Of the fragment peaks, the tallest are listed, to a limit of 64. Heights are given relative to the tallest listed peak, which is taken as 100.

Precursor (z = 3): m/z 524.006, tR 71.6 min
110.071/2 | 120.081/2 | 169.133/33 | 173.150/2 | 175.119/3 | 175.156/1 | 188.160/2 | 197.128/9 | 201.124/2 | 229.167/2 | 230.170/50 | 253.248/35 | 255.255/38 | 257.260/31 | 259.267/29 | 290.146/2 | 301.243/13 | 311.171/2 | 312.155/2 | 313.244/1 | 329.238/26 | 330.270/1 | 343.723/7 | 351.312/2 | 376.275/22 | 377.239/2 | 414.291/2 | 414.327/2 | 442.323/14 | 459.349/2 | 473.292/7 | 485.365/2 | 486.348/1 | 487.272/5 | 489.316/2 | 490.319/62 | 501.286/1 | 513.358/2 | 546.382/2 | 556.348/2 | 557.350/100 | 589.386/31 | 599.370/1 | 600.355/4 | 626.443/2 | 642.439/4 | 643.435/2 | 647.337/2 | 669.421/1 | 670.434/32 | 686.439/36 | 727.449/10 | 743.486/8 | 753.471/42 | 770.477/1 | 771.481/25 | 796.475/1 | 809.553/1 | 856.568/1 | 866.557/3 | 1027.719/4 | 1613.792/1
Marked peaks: {"376.275": "y1 +K(tmt)", "490.319": "y2 +N", "589.386": "y3 +V", "686.439": "y4 +P", "343.723": "y4^2+", "329.238": "b1 +(tmt)-V", "442.323": "b2 +L", "557.350": "b3 +D", "670.434": "b4 +L", "771.481": "b5 +T", "473.292": "y2-17", "753.471": "b5-18", "866.557": "b6-18", "301.243": "a1", "414.327": "a2", "642.439": "a4", "743.486": "a5", "169.133": "int PV-28", "197.128": "int PV", "311.171": "int PVN", "230.170": "tag ion"}
Plausible peptides:
  (tmt)-VLDLTIPVNK(tmt) | 0.99
Modifications: a TMT 6/10/11-plex tag on the N-terminus and a TMT 6/10/11-plex tag on K10
Share of listed intensity explained: 71%
Bonds covered: 9 of 9
Observed mass: 1568.996 Da
Order not shown by the fragments: none

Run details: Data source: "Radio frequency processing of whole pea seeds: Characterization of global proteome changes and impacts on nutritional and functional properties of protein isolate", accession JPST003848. Organism: Lathyrus oleraceus subsp. oleraceus. Sample conditions: material: seed protein isolate. Proteolysis: trypsin. Instrument: Q Exactive.